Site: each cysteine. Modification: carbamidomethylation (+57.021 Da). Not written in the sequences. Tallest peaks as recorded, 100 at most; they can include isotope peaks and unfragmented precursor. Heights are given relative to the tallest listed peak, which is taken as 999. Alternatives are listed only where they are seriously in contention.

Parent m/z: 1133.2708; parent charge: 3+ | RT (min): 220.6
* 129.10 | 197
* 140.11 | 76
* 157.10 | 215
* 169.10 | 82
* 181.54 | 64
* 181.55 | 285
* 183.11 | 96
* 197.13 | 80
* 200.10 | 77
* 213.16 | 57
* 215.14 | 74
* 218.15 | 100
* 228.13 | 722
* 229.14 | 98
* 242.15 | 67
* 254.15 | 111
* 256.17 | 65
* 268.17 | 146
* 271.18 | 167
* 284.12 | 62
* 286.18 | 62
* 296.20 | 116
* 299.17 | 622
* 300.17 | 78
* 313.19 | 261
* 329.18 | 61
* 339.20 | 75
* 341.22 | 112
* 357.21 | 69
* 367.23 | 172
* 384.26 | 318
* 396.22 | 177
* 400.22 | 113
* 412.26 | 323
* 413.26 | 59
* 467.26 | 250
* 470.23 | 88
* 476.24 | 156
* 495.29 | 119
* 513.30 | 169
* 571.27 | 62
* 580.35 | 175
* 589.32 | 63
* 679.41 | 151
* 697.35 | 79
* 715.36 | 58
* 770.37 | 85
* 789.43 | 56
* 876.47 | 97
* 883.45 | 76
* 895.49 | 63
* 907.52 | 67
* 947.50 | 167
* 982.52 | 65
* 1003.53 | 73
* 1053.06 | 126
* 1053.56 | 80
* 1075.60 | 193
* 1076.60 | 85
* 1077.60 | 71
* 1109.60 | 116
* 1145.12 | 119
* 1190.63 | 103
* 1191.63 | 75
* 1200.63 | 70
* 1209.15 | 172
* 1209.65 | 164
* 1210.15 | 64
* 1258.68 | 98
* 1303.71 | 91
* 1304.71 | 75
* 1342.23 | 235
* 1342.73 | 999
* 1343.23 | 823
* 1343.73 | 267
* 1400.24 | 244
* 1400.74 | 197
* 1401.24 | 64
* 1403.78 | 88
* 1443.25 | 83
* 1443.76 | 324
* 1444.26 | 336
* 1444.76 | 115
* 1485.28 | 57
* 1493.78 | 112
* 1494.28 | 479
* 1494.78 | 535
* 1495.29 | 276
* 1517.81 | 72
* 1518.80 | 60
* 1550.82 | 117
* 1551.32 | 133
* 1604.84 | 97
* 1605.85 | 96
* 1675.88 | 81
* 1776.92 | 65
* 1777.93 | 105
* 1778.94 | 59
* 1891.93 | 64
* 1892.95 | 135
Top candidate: GVAALTSDPAVQAIVLDTASDVLDKASSLIEEAK
Conf.: very high
Mods: none
Molecular formula: C147H249N37O54
Calculated monoisotopic mass: 3396.7876 Da
Error: +0.9 ppm
Explained intensity: 48%
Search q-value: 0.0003
Protein: Talin-1 (TLN1, Q9Y490)
Observed mass: 3396.791 Da
Order not fixed by the main ion series: G1-V2, S7-D8, P9-A10, Q12-L16, D21-V22, S28-L29, A33-K34
Peak annotations:
218.15,y2
476.24,y4
589.32,y5
789.43,y7
876.47,y8
947.50,y9
1075.60,y10
1190.63,y11
1303.71,y12
1517.81,y14
1604.84,y15
1675.88,y16
1776.92,y17
1891.93,y18
1342.23,y26 2+
1443.25,y28 2+
1493.78,y29 2+
157.10,b2
228.13,b3
299.17,b4
412.26,b5
513.30,b6
715.36,b8
883.45,b10
982.52,b11
329.18,y3-H2O
1485.28,y29-NH3 2+
495.29,b6-H2O
697.35,b8-H2O
129.10,a2
271.18,a4
384.26,a5
242.15,int VAA
256.17,int AAL
268.17,int PAV
284.12,int DPA
286.18,int ALT
313.19,int QAI
357.21,int LDK
396.22,int PAVQ
467.26,int PAVQA
580.35,int PAVQAI
229.14,b3 13C
300.17,b4 13C
413.26,b5 13C
1076.60,y10 13C
1077.60,y10 13C2
1191.63,y11 13C
1304.71,y12 13C
1518.80,y14 13C
1605.85,y15 13C
1777.93,y17 13C
1778.94,y17 13C2
1892.95,y18 13C

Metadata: Organisms in this study: Escherichia coli and Homo sapiens. Conditions of this sample: strain: A549; material: cells; treatment: no fixation; dose: 1 mM labeling reagent; time: 30 min labeling; medium: Ham's F-12K with 10% FBS. Digest: trypsin. Run on Orbitrap Eclipse, fragmented with HCD.